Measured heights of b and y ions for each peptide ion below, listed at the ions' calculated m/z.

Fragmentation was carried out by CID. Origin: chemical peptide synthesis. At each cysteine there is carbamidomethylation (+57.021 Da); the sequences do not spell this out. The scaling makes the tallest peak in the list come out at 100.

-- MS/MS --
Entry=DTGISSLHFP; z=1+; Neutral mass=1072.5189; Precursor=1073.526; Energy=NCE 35
peak	m/z	интенсивность [%]	отнесение
1	400.198	2	y3
2	674.336	1	b7
3	811.394	20	b8
4	857.452	2	y8
5	958.463	100	b9

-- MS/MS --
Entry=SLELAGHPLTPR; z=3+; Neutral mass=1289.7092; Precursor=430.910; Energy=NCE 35
peak	m/z	интенсивность [%]	отнесение
1	201.123	12	b2
2	292.182	2	y5++
3	330.166	8	b3
4	360.711	5	y6++
5	389.222	24	y7++
6	443.250	4	b4
7	481.283	41	y9++
8	514.287	5	b5
9	545.804	100	y10++
10	583.356	11	y5

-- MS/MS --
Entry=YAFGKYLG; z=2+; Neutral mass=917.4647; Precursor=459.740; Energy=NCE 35
peak	m/z	интенсивность [%]	отнесение
1	189.123	1	y2
2	235.108	46	b2
3	342.689	12	y6++
4	352.187	1	y3
5	382.176	9	b3
6	422.224	30	b7++
7	439.198	1	b4
8	480.282	2	y4
9	537.303	25	y5
10	567.293	2	b5
11	684.372	100	y6
12	730.356	6	b6
13	755.409	6	y7
14	843.440	4	b7

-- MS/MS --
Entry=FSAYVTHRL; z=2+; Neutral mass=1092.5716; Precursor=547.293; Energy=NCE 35
peak	m/z	интенсивность [%]	отнесение
1	235.108	13	b2
2	263.658	2	y4++
3	288.203	42	y2
4	306.145	11	b3
5	313.193	5	y5++
6	394.724	22	y6++
7	403.695	2	b7++
8	425.262	29	y3
9	430.243	74	y7++
10	469.208	14	b4
11	473.759	44	y8++
12	481.746	47	b8++
13	526.310	100	y4
14	568.277	7	b5
15	625.378	85	y5
16	669.324	2	b6
17	788.441	50	y6
18	806.383	6	b7
19	859.478	32	y7
20	946.510	5	y8

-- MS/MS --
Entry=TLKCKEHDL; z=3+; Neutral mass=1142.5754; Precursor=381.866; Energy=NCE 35
peak	m/z	интенсивность [%]	отнесение
1	132.102	5	y1
2	215.139	9	b2
3	247.129	8	y2
4	401.182	5	y6++
5	449.234	19	b7++
6	465.229	100	y7++
7	506.748	64	b8++
8	513.230	5	y4
9	521.771	25	y8++
10	801.356	2	y6

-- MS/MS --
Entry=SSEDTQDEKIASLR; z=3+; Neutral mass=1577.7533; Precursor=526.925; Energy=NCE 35
peak	m/z	интенсивность [%]	отнесение
1	175.119	4	y1
2	344.229	1	y6++
3	375.235	4	y3
4	408.751	8	y7++
5	419.141	2	b4
6	446.272	7	y4
7	466.264	4	y8++
8	510.709	3	b9++
9	559.356	3	y5
10	567.251	2	b10++
11	580.817	13	y10++
12	602.770	2	b11++
13	638.331	44	y11++
14	702.852	100	y12++
15	746.368	9	y13++
16	763.274	2	b7

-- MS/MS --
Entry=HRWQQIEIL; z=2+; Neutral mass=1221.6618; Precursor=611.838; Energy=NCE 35
peak	m/z	интенсивность [%]	отнесение
1	245.186	3	y2
2	294.167	3	b2
3	368.686	3	b5++
4	425.228	9	b6++
5	480.247	3	b3
6	489.749	91	b7++
7	546.291	100	b8++
8	736.364	4	b5
9	849.448	9	b6
10	978.490	11	b7